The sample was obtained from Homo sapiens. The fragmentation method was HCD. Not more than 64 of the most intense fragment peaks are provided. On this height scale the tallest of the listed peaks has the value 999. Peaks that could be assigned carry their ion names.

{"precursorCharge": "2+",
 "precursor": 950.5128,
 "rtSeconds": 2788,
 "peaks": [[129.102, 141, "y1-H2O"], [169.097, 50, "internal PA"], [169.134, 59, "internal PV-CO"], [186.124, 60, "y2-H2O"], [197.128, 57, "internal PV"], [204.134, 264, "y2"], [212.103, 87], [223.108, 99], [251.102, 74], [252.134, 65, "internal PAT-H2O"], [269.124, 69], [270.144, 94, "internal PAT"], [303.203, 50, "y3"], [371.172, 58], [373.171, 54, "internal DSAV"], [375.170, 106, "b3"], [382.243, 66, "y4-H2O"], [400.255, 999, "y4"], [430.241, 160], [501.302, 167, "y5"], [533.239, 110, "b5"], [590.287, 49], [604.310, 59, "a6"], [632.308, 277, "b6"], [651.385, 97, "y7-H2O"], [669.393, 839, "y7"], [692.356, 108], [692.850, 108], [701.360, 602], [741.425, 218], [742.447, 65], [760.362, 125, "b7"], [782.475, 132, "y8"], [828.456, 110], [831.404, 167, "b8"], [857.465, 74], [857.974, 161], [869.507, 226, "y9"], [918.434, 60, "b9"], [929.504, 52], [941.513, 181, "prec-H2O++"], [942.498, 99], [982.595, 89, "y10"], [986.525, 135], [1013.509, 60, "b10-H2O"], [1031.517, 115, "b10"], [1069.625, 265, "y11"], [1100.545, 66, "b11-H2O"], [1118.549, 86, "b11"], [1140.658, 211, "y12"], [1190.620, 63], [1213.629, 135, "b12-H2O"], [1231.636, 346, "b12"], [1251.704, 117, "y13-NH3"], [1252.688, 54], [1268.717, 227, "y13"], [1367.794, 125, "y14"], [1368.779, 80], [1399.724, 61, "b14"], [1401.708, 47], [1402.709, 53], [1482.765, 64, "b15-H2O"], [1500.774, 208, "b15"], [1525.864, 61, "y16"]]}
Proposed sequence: KMDSAVQASLSLPATPVGK
Match confidence: near certain
Lower-ranked matches: none
Calculated monoisotopic mass: 1899.0135 Da
Precursor error: -1.3 ppm
Backbone bonds with an ion: 13 of 18
Measured neutral mass: 1899.011 Da
Residues the ladder does not order: K1-D3, S4-A5, P13-A14, G18-K19